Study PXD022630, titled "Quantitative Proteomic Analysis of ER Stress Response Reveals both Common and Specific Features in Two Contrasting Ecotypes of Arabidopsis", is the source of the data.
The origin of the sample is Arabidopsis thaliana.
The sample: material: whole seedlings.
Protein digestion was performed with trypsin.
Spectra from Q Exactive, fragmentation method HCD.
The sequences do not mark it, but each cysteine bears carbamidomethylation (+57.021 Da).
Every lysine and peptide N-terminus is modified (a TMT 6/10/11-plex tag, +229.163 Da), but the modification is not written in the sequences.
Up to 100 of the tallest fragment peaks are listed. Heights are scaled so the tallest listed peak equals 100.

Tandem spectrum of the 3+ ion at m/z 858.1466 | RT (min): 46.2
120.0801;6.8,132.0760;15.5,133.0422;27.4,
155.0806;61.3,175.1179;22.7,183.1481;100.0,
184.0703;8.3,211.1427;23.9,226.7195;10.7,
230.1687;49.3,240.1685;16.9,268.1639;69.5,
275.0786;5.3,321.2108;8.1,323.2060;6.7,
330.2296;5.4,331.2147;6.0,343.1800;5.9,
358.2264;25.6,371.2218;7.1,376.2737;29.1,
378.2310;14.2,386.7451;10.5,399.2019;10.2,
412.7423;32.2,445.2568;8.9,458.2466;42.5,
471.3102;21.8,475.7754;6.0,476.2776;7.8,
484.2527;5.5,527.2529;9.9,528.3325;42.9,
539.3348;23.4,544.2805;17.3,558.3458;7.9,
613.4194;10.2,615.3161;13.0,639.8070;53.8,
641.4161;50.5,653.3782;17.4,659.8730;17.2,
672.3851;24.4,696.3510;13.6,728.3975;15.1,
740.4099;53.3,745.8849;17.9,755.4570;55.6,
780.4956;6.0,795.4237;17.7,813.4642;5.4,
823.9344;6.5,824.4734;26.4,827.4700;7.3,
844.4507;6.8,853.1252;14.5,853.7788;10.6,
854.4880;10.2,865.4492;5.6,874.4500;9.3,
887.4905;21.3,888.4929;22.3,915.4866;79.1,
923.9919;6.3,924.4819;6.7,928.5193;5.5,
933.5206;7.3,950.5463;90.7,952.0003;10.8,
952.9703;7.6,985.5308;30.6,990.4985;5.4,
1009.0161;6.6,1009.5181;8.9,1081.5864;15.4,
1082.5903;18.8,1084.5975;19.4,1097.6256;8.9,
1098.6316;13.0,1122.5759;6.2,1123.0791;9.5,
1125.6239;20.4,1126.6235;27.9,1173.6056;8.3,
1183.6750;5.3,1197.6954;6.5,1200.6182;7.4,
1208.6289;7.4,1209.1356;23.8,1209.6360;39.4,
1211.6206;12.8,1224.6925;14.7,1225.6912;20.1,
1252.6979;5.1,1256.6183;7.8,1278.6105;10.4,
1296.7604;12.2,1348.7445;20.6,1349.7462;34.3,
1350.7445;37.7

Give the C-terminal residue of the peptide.
Lysine (K).

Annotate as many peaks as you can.
133.0422 (imm C(cam)), 230.1687 (whole tag), 268.1639 (internal PGI), 330.2296 (a1), 358.2264 (b1), 376.2737 (y1), 399.2019 (internal PGIM), 471.3102 (b2), 475.7754 (y6^2), 528.3325 (b3), 539.3348 (y2), 613.4194 (a4), 641.4161 (b4), 653.3782 (y3), 740.4099 (y4), 755.4570 (b5), 887.4905 (a6), 888.4929 (a6 isotope), 915.4866 (b6), 933.5206 (y6-NH3), 950.5463 (y6), 1081.5864 (y7), 1082.5903 (y7 isotope), 1097.6256 (a8), 1125.6239 (b8), 1126.6235 (b8 isotope), 1224.6925 (b9), 1225.6912 (b9 isotope), 1348.7445 (y10)

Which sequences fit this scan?
QIGINCPIVPGIMPISNYK
Confidence: 99%

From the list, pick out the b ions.
b1, b2, b3, b4, b5, b6, b8 and b9.

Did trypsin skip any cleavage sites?
The peptide contains none.

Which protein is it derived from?
Methylenetetrahydrofolate reductase (NADH) 1 (MTHFR1, Q9SE60), residues 210 to 228 (other genes whose proteins hold it: 1).